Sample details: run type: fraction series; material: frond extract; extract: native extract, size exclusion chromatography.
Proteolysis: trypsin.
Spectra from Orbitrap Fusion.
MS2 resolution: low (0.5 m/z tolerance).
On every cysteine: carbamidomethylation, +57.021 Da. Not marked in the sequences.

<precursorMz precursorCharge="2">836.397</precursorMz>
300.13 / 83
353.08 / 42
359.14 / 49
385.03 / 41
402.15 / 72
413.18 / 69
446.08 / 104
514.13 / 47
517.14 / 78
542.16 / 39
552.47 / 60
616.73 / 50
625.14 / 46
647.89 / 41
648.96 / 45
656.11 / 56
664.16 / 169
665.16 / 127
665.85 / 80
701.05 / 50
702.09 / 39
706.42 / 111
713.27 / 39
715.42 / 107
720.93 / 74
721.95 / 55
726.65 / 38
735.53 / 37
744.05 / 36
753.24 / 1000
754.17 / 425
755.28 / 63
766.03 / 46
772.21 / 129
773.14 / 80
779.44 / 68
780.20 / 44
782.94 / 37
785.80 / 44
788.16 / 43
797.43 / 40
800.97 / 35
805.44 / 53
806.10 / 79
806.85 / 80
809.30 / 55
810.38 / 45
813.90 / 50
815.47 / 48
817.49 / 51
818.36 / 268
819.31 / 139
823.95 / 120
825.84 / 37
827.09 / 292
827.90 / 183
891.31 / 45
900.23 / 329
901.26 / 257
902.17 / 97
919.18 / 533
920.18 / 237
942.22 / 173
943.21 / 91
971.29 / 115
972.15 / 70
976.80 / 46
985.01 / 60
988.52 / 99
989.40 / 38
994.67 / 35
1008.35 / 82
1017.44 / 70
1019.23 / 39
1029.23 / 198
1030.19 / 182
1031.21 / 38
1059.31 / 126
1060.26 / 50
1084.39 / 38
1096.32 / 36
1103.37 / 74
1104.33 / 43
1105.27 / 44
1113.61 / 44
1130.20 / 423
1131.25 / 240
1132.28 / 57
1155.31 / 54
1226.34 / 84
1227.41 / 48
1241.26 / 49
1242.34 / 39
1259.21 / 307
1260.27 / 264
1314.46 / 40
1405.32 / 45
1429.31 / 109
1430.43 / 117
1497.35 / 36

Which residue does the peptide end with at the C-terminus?
Arginine (R).

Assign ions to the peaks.
402.15 [y3 +NLR]; 517.14 [y4 +D]; 664.16 [y5 +F]; 942.22 [y7 +DY]; 1029.23 [y8 +S]; 1130.20 [y9 +T]; 1259.21 [y10 +E]; 1429.31 [y12 +GL]; 715.42 [y12²⁺]; 300.13 [b3 +IEG]; 413.18 [b4 +L]; 542.16 [b5 +E]; 1008.35 [b9]; 1155.31 [b10 +F]; 1497.35 [b13 +DNL]; 1241.26 [y10-H2O]; 625.14 [b6-H2O]; 514.13 [a5]; 943.21 [y7 isotope]; 1131.25 [y9 isotope]; 1260.27 [y10 isotope]; 1430.43 [y12 isotope]

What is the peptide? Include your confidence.
IEGLETSDYFDNLR
Certainty: secure, 99%

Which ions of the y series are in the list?
y3, y4, y5, y7, y8, y9, y10 and y12.

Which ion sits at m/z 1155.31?
The peak at m/z 1155.31 belongs to b10, i.e. the first 10 residues (IEGLETSDYF), charge 1+.

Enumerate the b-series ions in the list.
b3, b4, b5, b9, b10 and b13.